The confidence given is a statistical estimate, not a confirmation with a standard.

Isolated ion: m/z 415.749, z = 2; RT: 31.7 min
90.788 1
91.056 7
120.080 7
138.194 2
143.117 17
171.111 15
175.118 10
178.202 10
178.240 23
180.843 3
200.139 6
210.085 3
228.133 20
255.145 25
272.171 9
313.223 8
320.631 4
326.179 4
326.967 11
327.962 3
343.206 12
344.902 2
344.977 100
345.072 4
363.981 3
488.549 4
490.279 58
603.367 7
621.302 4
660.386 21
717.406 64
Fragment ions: y1 +R (175.118); y2 +P (272.171); y3 +A (343.206); y4 +F (490.279); y5 +I (603.367); y6 +G (660.386); y7 +G (717.406); b2 +LG (171.111); b3 +G (228.133); y2-NH3 (255.145); y3-NH3 (326.179); a2 (143.117); a3 (200.139); Imm-F (120.080)
Putative peptide: LGGIFAPR [firm]
Mods: none; Molecular formula: C39H63N11O9; Monoisotopic mass: 829.4810 Da; Intensity explained: 59%; Bond coverage: 7 of 7; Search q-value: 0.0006; Stretches of unproven order: none

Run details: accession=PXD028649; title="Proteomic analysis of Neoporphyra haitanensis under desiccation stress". Source organism: Pyropia haitanensis. Conditions of this sample: material: thalli; treatment: hydrated (control). Digestion was done with trypsin. The measurements used Orbitrap Fusion Lumos as the mass spectrometer and HCD for fragmentation.